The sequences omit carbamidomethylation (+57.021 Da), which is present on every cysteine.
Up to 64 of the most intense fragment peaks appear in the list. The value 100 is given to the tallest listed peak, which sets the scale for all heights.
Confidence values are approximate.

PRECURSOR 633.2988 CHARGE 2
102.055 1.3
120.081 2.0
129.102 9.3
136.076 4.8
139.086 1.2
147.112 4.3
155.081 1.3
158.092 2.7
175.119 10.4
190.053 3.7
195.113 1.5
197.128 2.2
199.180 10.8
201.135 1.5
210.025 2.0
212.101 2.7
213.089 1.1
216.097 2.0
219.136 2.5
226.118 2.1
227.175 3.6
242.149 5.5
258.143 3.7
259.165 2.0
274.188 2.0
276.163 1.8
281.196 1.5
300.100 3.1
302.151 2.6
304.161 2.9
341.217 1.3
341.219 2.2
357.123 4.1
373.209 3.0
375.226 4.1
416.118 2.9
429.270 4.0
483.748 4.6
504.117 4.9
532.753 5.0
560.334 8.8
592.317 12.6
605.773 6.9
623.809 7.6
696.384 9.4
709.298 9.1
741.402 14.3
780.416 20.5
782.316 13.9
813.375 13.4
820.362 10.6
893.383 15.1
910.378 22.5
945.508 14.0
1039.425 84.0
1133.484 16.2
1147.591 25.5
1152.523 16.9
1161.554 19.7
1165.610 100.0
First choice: IIEQGNFCER
Conf.: very high
Formula: C53H84N16O18S
Calculated mass: 1264.5870 Da
From protein: Uncharacterized protein (CHLRE_03g144484v5, A0A2K3DV42)
Species: Chlamydomonas reinhardtii
Residues the ladder does not order: G5-C8
Peak annotations: 175.12 = y1, 304.16 = y2, 782.32 = y6, 910.38 = y7, 1039.43 = y8, 227.18 = b2, 158.09 = y1-NH3, 199.18 = a2, 102.06 = E immonium, 120.08 = F immonium

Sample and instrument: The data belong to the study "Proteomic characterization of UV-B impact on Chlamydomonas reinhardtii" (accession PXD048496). Biological source: Chlamydomonas reinhardtii. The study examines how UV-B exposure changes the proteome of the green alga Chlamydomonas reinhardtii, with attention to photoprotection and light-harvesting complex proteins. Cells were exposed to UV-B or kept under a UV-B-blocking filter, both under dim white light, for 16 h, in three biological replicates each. Conditions of this sample: material: cells, membrane-enriched pellet; treatment: UV-B; time: 16 h; medium: High Salt Medium. Enzyme used for proteolysis: trypsin. MS used: Q Exactive HF.